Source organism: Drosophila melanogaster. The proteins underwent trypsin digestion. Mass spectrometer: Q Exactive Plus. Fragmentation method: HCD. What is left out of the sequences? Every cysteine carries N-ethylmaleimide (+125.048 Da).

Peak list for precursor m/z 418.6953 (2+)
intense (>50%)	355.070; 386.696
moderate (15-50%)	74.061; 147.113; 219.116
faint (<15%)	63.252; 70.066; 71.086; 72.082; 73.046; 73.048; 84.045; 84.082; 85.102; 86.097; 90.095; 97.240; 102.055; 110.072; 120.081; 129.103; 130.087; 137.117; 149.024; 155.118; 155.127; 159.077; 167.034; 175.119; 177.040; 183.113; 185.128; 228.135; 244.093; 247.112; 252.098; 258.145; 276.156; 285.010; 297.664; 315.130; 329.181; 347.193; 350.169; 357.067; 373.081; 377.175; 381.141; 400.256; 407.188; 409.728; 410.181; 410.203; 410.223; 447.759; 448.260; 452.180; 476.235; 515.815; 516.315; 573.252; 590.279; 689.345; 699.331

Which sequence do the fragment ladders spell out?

Precursor record: m/z 418.6953 | charge 2+ | neutral mass 835.376 Da.

y ladder, starting at 19.018 for water plus a proton, read from the C-terminus:
y1 147.113: +128.095 = K
y2 276.156: +129.043 = E
y3 347.193: +71.037 = A
y4 476.235: +129.042 = E
y5 590.279: +114.044 = N
y6 689.345: +99.066 = V
From the last y ion to the intact peptide (MH+): 147.04 = M(+15.99)

The match is M(+15.99)VNEAEK (calculated mass 835.375 Da).

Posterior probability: 99%
Explained peaks: parent-CH4SO^2+ 386.70 | a2 219.12 | y1 147.11 | y5 590.28 | y1-H2O 129.10 | imm. V 72.08 | imm. K-NH3 84.08 | y1-NH3 130.09 | parent-NH3^2+ 410.18 | y3 347.19 | y2 276.16 | y2-H2O 258.15 | b2 247.11 | imm. E 102.06 | imm. E-H2O 84.05 | y4 476.24 | y6 689.35 | int NEA 315.13 | b2-CH4SO 183.11 | y5-NH3 573.25 | y3-H2O 329.18